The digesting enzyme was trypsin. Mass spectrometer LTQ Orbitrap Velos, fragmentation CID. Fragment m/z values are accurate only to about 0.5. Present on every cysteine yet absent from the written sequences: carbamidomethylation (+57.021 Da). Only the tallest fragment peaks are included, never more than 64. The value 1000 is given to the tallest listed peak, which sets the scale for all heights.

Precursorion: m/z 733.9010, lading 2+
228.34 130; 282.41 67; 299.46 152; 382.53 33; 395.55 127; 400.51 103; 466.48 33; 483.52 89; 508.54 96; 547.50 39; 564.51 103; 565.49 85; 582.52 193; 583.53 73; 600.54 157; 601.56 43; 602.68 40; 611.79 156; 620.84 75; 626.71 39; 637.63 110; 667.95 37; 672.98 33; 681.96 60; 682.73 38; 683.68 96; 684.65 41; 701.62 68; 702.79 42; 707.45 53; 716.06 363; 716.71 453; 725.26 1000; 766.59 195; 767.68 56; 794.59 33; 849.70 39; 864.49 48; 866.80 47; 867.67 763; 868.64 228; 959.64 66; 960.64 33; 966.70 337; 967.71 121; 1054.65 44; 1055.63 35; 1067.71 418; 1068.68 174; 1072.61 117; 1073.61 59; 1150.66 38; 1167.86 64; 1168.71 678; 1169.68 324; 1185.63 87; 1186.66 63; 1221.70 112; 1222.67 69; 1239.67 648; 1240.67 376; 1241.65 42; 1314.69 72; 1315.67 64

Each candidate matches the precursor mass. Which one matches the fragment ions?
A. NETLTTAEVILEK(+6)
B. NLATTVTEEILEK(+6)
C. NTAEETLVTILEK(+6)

B fits best. Matches (b and y ions) = 7 for A, 20 for B and 8 for C.

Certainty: 90%
Peak labels:
228.34 b2
299.46 b3
382.53 b4-H2O
395.55 y3
400.51 b4
483.52 b5-H2O
508.54 y4
582.52 b6-H2O
600.54 b6
601.56 b6 13C
611.79 y11-H2O++
637.63 y5
683.68 b7-H2O
701.62 b7
725.26 p-H2O++
766.59 y6
767.68 y6 13C
849.70 y7-H2O
867.67 y7
868.64 y7 13C
959.64 b9
960.64 b9 13C
966.70 y8
967.71 y8 13C
1054.65 b10-H2O
1067.71 y9
1068.68 y9 13C
1072.61 b10
1073.61 b10 13C
1167.86 b11-H2O
1168.71 y10
1169.68 y10 13C
1185.63 b11
1186.66 b11 13C
1239.67 y11
1240.67 y11 13C
1314.69 b12
1315.67 b12 13C